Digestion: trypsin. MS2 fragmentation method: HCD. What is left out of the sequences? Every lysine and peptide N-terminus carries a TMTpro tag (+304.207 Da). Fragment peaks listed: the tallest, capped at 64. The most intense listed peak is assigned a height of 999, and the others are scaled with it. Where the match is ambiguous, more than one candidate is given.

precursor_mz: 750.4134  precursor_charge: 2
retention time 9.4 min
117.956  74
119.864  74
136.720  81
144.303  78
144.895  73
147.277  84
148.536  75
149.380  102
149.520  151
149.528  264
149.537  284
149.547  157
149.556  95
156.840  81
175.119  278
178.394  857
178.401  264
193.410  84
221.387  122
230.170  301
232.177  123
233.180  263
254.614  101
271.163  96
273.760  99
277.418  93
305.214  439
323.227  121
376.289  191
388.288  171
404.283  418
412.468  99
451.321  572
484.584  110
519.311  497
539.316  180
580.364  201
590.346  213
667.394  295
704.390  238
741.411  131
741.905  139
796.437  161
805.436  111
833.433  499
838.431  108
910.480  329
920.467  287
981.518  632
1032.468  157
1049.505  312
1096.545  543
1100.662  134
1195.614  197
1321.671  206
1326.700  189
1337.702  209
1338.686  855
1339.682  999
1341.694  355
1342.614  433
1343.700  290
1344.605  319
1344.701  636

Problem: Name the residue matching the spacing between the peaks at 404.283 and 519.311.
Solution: The difference is 115.028, which corresponds to aspartate (D), residue mass 115.027.

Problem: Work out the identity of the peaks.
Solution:
451.321 y1
580.364 y2
667.394 y3
796.437 y4
910.480 y5
981.518 y6
1096.545 y7
404.283 b1
519.311 b2
590.346 b3
704.390 b4
833.433 b5
920.467 b6
1049.505 b7
376.289 a1
805.436 a5
741.411 p-H2O 2+
741.905 p-NH3 2+
305.214 intact tag

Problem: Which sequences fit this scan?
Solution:
  VDANESEK (prob. 99%)

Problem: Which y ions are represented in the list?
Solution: y1, y2, y3, y4, y5, y6 and y7.